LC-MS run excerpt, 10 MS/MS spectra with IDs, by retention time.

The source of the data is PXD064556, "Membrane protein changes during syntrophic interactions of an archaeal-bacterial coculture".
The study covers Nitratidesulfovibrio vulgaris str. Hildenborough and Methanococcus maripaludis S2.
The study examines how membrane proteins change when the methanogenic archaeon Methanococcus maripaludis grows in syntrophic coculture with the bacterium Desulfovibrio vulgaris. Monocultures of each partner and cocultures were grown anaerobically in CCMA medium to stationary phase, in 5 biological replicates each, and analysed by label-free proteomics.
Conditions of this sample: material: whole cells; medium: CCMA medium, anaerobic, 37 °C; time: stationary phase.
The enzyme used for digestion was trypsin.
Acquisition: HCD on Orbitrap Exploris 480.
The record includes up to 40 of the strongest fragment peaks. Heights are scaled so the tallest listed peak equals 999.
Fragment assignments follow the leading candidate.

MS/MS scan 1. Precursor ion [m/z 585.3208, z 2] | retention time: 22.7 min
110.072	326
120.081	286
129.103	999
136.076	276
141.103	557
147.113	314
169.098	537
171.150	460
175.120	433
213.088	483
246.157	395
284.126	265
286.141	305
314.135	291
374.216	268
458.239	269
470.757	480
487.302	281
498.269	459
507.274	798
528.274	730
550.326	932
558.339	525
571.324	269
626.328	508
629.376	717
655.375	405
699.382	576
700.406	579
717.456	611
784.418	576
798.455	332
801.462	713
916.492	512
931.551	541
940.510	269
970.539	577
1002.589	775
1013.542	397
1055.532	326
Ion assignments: y1 175.12 | y2 246.16 | y4 374.22 | y5 487.30 | y6 558.34 | y7 629.38 | y9 801.46 | y10 916.49 | y11 1013.54 | y11 2+ 507.27 | y11-H2O 2+ 498.27 | a2 129.10 | internal-PDT 314.14
Peptide matches:
1. GVPDTAAALAGAR (secure, 99%)
Residues the ladder does not order: G1-V2, T5-A6, A10-G11
Another precursor seems to contribute: VVTAVQLPDAR, charge 2, m/z 584.84; its peaks: y4 458.24 | y5 571.32 | y6 699.38 | y7 798.46 | y9 970.54

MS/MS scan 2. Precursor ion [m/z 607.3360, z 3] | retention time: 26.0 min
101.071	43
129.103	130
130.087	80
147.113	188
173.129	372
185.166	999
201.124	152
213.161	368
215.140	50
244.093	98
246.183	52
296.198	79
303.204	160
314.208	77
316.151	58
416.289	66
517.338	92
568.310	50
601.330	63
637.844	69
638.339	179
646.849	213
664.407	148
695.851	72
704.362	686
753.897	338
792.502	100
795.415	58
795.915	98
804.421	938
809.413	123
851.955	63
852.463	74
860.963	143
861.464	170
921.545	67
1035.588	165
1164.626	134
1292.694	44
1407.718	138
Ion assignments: y1 147.11 | y2 246.18 | y3 303.20 | y4 416.29 | y5 517.34 | y6 664.41 | y7 792.50 | y8 921.55 | y9 1035.59 | y10 1164.63 | y11 1292.69 | y11 2+ 646.85 | y12 1407.72 | y12 2+ 704.36 | y13 2+ 753.90 | y14 2+ 804.42 | y15 2+ 860.96 | b2 213.16 | b3 314.21 | y1-H2O 129.10 | y1-NH3 130.09 | y11-H2O 2+ 637.84 | y12-NH3 2+ 695.85 | y14-H2O 2+ 795.42 | y14-NH3 2+ 795.92 | y15-H2O 2+ 851.96 | b3-H2O 296.20 | a2 185.17 | precursor-H2O 3+ 601.33 | internal-TV-CO 173.13 | internal-TV 201.12 | internal-LT 215.14 | internal-DQ 244.09 | internal-TVD 316.15 | immonium Q 101.07 | y15-H2O 2+ M+1 852.46 | y15 2+ M+1 861.46
Peptide matches:
1. VLTVDQENEKFTLGVK (secure, 99%)
Residues the ladder does not order: none

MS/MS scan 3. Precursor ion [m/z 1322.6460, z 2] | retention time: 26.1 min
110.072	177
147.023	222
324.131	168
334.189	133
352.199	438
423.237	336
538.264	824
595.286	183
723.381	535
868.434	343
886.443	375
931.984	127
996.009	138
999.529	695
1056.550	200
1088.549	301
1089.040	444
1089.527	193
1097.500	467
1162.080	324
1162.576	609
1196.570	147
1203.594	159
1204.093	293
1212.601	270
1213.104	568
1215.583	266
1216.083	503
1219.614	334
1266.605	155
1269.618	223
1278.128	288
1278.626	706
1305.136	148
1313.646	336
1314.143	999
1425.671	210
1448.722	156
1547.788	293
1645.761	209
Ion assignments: y10 1097.50 | y11 1196.57 | y14 1425.67 | y16 1645.76 | y23 2+ 1215.58 | b3 352.20 | b4 423.24 | b5 538.26 | b6 595.29 | b7 723.38 | b8 886.44 | b9 999.53 | b10 1056.55 | b11 1219.61 | b14 1448.72 | b15 1547.79 | b19 2+ 996.01 | b21 2+ 1088.55 | b22 2+ 1162.08 | b23 2+ 1212.60 | b24 2+ 1278.13 | b3-H2O 334.19 | b8-H2O 868.43 | b23-H2O 2+ 1203.59 | b23-NH3 2+ 1204.09 | b24-NH3 2+ 1269.62 | precursor-H2O 2+ 1313.65 | precursor-NH3 2+ 1314.14 | internal-HAD 324.13 | immonium H 110.07 | b22 2+ M+1 1162.58 | b23 2+ M+1 1213.10 | y23 2+ M+1 1216.08 | b24 2+ M+1 1278.63
Peptide matches:
1. ITHADGKYLGYGTAVKADEGQFTMA (secure, 99%)
Residues the ladder does not order: I1-T2, G12-A14, K16-E19, G20-Q21

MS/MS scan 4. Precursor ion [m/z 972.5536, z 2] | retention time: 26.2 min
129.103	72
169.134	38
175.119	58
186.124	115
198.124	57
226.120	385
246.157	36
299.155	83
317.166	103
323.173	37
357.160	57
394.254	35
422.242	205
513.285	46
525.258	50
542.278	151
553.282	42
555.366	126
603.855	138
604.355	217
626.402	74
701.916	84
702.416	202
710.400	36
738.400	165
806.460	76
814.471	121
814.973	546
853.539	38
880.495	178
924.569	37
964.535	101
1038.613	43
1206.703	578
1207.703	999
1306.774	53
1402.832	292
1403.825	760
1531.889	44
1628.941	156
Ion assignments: y1 175.12 | y2 246.16 | y5 555.37 | y6 626.40 | y8 853.54 | y9 924.57 | y10 1038.61 | y12 1206.70 | y12 2+ 603.86 | y14 1402.83 | y14 2+ 701.92 | y16 2+ 814.47 | b2 186.12 | b3 317.17 | b5 542.28 | b7 738.40 | b3-H2O 299.16 | b5-NH3 525.26 | internal-PQP 323.17 | internal-MPQ 357.16 | internal-PQPV 422.24
Peptide matches:
1. GKMPQPVPANANLAPLVAR (secure, 99%)
Residues the ladder does not order: G1-K2, P4-Q5, P6-V7, P8-A9, N12-L13, P15-V17

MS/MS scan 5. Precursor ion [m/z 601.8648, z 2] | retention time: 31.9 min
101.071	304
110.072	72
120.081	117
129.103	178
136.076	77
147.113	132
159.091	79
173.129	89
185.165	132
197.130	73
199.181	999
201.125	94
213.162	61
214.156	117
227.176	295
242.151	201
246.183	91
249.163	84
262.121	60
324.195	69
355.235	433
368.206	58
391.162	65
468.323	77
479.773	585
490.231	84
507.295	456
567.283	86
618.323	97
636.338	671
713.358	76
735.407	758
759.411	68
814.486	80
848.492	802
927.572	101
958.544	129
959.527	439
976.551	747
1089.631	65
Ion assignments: y1 147.11 | y2 246.18 | y5 507.30 | y6 636.34 | y7 735.41 | y7 2+ 368.21 | y8 848.49 | y9 976.55 | y10 1089.63 | b2 227.18 | b3 355.24 | b4 468.32 | y1-H2O 129.10 | y6-H2O 618.32 | y9-H2O 958.54 | y9-NH3 959.53 | y9-H2O 2+ 479.77 | a2 199.18 | internal-LV-CO 185.17 | internal-LV 213.16 | internal-IQ-CO 214.16 | internal-IQ 242.15 | internal-GGF 262.12 | internal-EGGF 391.16 | immonium Q 101.07 | immonium F 120.08
Peptide matches:
1. LIQLVEGGFVK (secure, 99%)
Residues the ladder does not order: G7-F9

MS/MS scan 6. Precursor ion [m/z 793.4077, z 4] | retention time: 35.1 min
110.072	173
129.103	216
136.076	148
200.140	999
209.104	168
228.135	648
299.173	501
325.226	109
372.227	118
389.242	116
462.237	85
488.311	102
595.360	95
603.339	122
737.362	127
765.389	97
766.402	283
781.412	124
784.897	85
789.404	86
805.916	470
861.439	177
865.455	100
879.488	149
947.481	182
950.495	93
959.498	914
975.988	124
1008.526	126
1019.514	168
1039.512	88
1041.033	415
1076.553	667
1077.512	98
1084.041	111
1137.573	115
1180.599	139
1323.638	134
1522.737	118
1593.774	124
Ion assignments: y6 737.36 | y7 865.46 | y10 1180.60 | y14 2+ 805.92 | y16 2+ 947.48 | y17 2+ 975.99 | y18 2+ 1019.51 | y19 2+ 1084.04 | b2 209.10 | immonium H 110.07 | immonium Y 136.08
Peptide matches:
1. HATPKLDQLESGPWPSFVSDIKQEAAYR (probable, 90%)
Residues the ladder does not order: H1-A2, T3-L9, P13-W14, P15-V18, S19-I21, Q23-R28
Another precursor seems to contribute: NIAYPVKAGAAGEEELYDVLEK, charge 3, m/z 793.74; its peaks: b2 228.14 | b3 299.17 | y3 389.24 | b4 462.24 | y4 488.31 | y5 603.34 | y6 766.40 | y7 879.49 | y8 1008.53 | y9 1137.57 | y11 1323.64 | y14 1522.74 | y15 1593.77

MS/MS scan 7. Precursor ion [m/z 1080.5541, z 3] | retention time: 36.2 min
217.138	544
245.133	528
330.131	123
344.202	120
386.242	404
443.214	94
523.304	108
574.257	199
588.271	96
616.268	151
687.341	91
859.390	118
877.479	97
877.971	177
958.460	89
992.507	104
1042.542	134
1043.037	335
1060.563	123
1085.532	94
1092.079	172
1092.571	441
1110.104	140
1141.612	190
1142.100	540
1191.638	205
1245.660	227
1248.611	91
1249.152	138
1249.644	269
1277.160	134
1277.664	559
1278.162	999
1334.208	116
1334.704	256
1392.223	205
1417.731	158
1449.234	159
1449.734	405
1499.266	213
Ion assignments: y4 386.24 | y5 523.30 | y16 2+ 877.48 | y24 2+ 1277.16 | b2 245.13 | b3 344.20 | b5 574.26 | b6 687.34 | b8 859.39 | b9 958.46 | a2 217.14 | internal-VDD 330.13 | internal-LVDD 443.21
Peptide matches:
1. MLVDDLGDVVVTNDGVTILREM[+15.9949]SVEHPAAK (probable, 90%)
Residues the ladder does not order: M1-L2, G7-D8, V10-D14, G15-E25, P27-K30

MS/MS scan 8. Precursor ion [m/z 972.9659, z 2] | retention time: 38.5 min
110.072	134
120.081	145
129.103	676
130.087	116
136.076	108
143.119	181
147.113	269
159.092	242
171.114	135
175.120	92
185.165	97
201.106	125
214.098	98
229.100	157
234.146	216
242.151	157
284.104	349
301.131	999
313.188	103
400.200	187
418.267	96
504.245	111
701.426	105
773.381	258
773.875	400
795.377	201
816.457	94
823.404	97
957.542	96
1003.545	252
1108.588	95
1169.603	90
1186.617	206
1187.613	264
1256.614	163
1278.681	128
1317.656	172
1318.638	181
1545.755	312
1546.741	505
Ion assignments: y1 147.11 | y6 701.43 | y9 957.54 | y12 1186.62 | y13 1317.66 | y15 1545.76 | y15 2+ 773.38 | b2 301.13 | b3 400.20 | y1-H2O 129.10 | y1-NH3 130.09 | y12-NH3 1169.60 | b2-NH3 284.10 | immonium W 159.09 | y12 M+1 1187.61
Peptide matches:
1. WNVPMMGGDAANNLDLVK (probable, 90%)
Residues the ladder does not order: W1-N2, P4-M5, G7-D9, A10-N12, N13-V17

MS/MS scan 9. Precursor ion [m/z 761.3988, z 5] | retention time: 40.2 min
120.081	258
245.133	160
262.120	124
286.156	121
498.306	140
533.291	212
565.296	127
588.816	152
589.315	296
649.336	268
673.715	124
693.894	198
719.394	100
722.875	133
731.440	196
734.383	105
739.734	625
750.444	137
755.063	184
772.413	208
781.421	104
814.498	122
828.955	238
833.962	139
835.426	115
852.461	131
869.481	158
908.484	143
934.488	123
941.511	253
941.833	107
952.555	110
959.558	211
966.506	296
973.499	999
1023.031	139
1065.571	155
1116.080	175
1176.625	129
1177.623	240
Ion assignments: y7 835.43 | y8 934.49 | y19 2+ 973.50 | y19 3+ 649.34 | y20 2+ 1023.03 | y21 2+ 1116.08 | b4 498.31 | b7 781.42 | b8 852.46 | b9 966.51 | b10 1065.57 | b10 2+ 533.29 | y13-H2O 2+ 722.88 | internal-FN 262.12 | internal-VW 286.16 | immonium F 120.08
Peptide matches:
1. RLDLPEGANVFNFVWVPGGSKGDGDKIVTLTDTER (probable, 90%)
Residues the ladder does not order: R1-L4, P5-G7, F11-V14, P17-I27, T29-R35

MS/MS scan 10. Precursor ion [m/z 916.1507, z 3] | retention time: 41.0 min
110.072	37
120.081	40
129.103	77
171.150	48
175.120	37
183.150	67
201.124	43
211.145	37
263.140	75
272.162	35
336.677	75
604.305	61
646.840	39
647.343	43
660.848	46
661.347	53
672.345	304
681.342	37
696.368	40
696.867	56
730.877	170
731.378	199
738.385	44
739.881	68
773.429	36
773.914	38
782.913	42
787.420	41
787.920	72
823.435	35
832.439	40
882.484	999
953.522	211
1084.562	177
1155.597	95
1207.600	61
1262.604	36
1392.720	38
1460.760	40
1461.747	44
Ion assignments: y1 175.12 | y7 672.35 | y7 2+ 336.68 | y9 882.48 | y10 953.52 | y11 1084.56 | y12 1155.60 | b11 1207.60 | b11 2+ 604.31 | b12 2+ 660.85 | b13 2+ 696.37 | b14 2+ 739.88 | b14-H2O 2+ 730.88 | b15-H2O 2+ 787.42 | b16-NH3 2+ 823.44 | a2 171.15 | internal-PI-CO 183.15 | internal-SL 201.12 | internal-PI 211.15 | internal-LAS 272.16 | immonium H 110.07 | b12 2+ M+1 661.35 | b13 2+ M+1 696.87 | b14-H2O 2+ M+1 731.38 | b15-H2O 2+ M+1 787.92
Peptide matches:
1. VVDEQTHLGLDLASLAMAPIPAANSGR (probable, 90%)
Residues the ladder does not order: V1-D11, P19-I20, P21-G26